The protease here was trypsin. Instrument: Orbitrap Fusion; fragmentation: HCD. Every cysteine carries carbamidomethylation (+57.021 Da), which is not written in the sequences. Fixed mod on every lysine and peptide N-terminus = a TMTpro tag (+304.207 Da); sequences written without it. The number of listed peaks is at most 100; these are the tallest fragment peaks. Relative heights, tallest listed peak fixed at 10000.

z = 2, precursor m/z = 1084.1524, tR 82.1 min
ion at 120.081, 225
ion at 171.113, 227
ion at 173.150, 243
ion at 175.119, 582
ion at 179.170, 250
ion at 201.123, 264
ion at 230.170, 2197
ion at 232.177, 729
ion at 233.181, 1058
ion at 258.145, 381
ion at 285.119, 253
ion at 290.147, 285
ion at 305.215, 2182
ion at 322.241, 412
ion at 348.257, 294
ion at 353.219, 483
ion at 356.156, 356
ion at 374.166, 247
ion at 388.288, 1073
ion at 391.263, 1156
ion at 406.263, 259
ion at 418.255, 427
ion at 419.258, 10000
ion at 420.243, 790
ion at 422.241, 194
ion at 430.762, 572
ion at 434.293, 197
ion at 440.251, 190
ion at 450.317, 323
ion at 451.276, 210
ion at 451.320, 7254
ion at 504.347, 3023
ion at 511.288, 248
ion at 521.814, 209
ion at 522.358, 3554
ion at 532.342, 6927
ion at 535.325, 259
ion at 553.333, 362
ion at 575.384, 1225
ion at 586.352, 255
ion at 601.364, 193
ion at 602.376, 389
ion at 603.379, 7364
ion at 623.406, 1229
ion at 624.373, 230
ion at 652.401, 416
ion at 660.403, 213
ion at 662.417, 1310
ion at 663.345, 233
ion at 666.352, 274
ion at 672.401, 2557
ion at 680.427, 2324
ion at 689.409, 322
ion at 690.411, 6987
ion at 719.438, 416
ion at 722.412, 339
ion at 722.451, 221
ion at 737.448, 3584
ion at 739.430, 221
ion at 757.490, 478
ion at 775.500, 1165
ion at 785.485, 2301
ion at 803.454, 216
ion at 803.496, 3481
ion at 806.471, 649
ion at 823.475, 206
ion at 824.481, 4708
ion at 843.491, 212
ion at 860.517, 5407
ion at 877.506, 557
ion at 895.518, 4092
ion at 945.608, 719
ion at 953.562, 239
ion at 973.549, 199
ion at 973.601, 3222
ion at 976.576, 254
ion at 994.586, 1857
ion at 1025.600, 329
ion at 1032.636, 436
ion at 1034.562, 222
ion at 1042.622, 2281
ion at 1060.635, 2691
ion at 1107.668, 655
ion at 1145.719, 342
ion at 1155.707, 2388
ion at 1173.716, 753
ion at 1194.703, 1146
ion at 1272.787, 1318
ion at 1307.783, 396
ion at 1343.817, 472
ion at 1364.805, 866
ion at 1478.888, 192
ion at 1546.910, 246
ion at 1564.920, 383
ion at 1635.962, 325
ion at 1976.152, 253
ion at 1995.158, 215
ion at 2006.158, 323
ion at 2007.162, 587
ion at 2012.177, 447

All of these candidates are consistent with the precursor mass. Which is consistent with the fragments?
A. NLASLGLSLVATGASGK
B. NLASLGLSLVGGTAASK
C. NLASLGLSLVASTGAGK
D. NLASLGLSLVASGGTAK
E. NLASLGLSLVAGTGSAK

D. Ion matches (b and y): 21 for A, 20 for B, 22 for C, 25 for D and 22 for E.

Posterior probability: 99%
Peak identities:
mz,ion
451.320,y1
522.358,y2
623.406,y3
680.427,y4
737.448,y5
824.481,y6
895.518,y7
994.586,y8
1107.668,y9
1194.703,y10
1307.783,y11
1364.805,y12
1564.920,y14
1635.962,y15
419.258,b1
532.342,b2
603.379,b3
690.411,b4
803.496,b5
860.517,b6
973.601,b7
1060.635,b8
1173.716,b9
1272.787,b10
1343.817,b11
434.293,y1-NH3
662.417,y4-H2O
719.438,y5-H2O
806.471,y6-H2O
877.506,y7-H2O
976.576,y8-H2O
1546.910,y14-H2O
586.352,b3-NH3
672.401,b4-H2O
785.485,b5-H2O
843.491,b6-NH3
1042.622,b8-H2O
1155.707,b9-H2O
391.263,a1
504.347,a2
575.384,a3
775.500,a5
945.608,a7
1032.636,a8
1145.719,a9
171.113,int LG
201.123,int SL
258.145,int SLG
305.215,cleaved tag